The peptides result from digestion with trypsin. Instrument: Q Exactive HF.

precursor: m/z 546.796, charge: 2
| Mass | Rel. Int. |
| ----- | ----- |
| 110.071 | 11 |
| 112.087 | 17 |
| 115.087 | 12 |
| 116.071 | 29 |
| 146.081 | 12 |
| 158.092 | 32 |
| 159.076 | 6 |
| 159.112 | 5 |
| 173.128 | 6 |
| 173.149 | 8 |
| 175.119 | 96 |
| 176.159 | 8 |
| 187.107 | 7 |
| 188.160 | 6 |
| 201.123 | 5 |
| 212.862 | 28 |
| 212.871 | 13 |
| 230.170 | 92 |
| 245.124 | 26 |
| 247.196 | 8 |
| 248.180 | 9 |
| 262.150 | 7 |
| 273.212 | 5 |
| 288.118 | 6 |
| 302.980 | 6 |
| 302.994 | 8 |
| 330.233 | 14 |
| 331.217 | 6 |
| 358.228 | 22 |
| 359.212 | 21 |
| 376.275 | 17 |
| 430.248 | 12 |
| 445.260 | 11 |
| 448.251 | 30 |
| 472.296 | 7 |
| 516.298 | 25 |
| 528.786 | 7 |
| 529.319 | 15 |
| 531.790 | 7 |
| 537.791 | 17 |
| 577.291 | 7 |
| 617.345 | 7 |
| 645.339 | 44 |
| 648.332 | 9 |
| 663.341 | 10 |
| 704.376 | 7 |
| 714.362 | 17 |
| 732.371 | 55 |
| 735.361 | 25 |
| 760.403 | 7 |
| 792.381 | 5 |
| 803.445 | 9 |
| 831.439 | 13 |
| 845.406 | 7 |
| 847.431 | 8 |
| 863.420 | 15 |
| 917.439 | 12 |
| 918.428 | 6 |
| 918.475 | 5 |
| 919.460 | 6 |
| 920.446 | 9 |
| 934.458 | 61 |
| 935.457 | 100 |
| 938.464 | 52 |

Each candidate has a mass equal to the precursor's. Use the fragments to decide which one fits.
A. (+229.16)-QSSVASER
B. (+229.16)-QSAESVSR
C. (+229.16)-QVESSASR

Choose B, (+229.16)-QSAESVSR.

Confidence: almost certain
Labelled peaks:
- R-NH3 immonium, 112.09
- y1-NH3, 158.09
- y1, 175.12
- intact tag, 230.17
- y2-NH3, 245.12
- y2, 262.15
- int SAE, 288.12
- a1, 330.23
- b1, 358.23
- b2, 445.26
- y4, 448.25
- b3, 516.30
- prec-H2O++, 537.79
- y5, 577.29
- a4, 617.35
- b4, 645.34
- y6, 648.33
- a5, 704.38
- b5-H2O, 714.36
- b5, 732.37
- y7, 735.36
- a6, 803.45
- b6, 831.44
- b7, 918.48
Probable second peptide in the scan: (+229.16)-AEVSSGSAR (2+), giving b2 430.25, b3 529.32, y7 663.34, b6 760.40, y8 792.38, b7 847.43